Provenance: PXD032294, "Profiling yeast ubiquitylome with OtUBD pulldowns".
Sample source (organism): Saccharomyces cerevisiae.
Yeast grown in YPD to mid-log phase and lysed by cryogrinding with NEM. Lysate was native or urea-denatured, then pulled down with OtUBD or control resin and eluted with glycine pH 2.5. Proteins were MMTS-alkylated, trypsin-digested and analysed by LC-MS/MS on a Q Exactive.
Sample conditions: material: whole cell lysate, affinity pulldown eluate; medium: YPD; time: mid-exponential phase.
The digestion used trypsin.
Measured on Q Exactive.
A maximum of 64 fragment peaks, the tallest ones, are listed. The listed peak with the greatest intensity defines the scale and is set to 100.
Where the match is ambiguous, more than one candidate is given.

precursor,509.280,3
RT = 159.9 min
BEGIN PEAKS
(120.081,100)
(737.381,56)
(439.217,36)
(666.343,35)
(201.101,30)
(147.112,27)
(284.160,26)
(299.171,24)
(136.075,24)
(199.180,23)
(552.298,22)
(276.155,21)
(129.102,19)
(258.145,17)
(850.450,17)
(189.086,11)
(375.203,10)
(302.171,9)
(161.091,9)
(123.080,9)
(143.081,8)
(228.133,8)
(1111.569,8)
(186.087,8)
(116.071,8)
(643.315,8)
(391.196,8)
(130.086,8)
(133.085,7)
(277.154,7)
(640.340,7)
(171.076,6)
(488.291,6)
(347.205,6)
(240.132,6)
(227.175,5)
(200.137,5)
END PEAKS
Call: STIIGGFLANLYEK 99%
Modified residues: none
Elemental formula: C71H112N16O21
Monoisotopic mass: 1524.8188 Da
Matched intensity: 83%
Bonds covered: 9 of 13
Organism: Saccharomyces cerevisiae
Observed mass: 1524.818 Da
Residues whose order the peaks leave open: S1-T2, G5-L8
Fragment assignments: 120.081 [immonium F] | 737.381 [y6] | 439.217 [y3] | 666.343 [y5] | 147.112 [y1] | 284.160 [b3-H2O] | 299.171 [int LAN] | 136.075 [immonium Y] | 199.180 [int II-CO] | 552.298 [y4] | 276.155 [y2] | 129.102 [y1-H2O] | 258.145 [y2-H2O] | 189.086 [b2] | 375.203 [int IGGF] | 302.171 [b3] | 161.091 [a2] | 228.133 [int NL] | 1111.569 [y10] | 186.087 [int AN] | 391.196 [int NLY] | 130.086 [y1-NH3] | 277.154 [int LY] | 171.076 [b2-H2O] | 227.175 [int II] | 200.137 [int NL-CO]